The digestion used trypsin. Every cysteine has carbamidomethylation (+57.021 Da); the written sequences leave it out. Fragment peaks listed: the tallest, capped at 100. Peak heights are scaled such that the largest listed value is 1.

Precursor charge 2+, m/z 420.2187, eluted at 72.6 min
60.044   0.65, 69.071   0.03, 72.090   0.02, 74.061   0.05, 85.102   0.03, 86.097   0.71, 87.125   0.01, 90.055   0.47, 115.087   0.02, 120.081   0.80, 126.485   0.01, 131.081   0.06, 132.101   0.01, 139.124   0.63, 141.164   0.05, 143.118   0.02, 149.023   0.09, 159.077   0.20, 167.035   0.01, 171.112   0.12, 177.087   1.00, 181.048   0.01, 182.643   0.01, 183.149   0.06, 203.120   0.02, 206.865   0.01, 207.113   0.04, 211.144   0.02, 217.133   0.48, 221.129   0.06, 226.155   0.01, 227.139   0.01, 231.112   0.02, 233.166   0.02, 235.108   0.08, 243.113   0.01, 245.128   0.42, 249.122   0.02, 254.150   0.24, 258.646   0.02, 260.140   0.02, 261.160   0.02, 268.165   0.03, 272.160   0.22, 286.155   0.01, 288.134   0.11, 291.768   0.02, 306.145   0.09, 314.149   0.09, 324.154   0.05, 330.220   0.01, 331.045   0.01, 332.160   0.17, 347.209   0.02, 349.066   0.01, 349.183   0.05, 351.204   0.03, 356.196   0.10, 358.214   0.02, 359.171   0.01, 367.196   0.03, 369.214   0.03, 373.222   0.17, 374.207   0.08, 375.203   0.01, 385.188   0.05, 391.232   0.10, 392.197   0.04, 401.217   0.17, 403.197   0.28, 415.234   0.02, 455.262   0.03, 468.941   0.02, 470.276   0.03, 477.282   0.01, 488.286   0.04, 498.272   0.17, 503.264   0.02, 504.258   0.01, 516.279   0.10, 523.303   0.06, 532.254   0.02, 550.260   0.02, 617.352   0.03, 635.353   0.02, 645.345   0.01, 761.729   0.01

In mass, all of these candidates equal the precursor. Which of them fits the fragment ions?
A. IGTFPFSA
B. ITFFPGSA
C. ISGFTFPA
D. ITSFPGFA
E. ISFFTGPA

Final answer: A, IGTFPFSA.

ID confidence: probable, 95%
Peak assignments: 90.055 = y1, 177.087 = y2, 324.154 = y3, 171.112 = b2, 272.160 = b3, 516.279 = b5, 159.077 = y2-H2O, 306.145 = y3-H2O, 403.197 = y4-H2O, 550.260 = y5-H2O, 254.150 = b3-H2O, 401.217 = b4-H2O, 498.272 = b5-H2O, 645.345 = b6-H2O, 143.118 = a2, 488.286 = a5, 207.113 = internal FS-CO, 217.133 = internal FP-CO, 221.129 = internal TF-CO, 231.112 = internal TF-H2O, 235.108 = internal FS, 245.128 = internal FP, 249.122 = internal TF, 314.149 = internal PFS-H2O, 332.160 = internal PFS, 392.197 = internal FPF, 60.044 = S immonium, 74.061 = T immonium, 86.097 = L/I immonium, 120.081 = F immonium